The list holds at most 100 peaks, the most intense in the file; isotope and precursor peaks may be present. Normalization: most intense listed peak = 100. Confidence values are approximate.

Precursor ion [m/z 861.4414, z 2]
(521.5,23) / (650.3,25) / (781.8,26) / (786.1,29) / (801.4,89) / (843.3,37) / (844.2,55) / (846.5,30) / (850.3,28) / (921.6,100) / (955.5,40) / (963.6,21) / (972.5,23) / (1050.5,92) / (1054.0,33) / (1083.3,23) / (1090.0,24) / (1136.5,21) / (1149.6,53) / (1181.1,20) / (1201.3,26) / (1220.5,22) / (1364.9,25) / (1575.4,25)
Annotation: 521.5 = y4 | 650.3 = y5 | 850.3 = y7 | 921.6 = y8 | 1050.5 = y9 | 1149.6 = y10 | 1220.5 = y11 | 801.4 = b8 | 1201.3 = b12 | 955.5 = b10-H2O
Peptide call: MGLEAAVEATVEFLNK 0.99
Modifications: none; Chemical formula: C76H124N18O25S; Calculated monoisotopic mass: 1720.8706 Da; Mass error: -1.3 ppm; Backbone bonds with an ion: 7 of 15; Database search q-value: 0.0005; Stretches of unproven order: M1-A5, T10-V11, F13-K16

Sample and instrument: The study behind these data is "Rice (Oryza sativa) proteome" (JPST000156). The biological source of the sample is Oryza sativa. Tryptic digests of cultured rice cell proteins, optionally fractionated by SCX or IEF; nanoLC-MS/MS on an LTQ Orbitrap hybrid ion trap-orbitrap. Recorded for this sample: material: undifferentiated cultured cells; extract: tryptic digest. Proteolysis: trypsin. Instrument = LTQ Orbitrap. Low-resolution MS/MS; allow 0.5 m/z on fragment masses.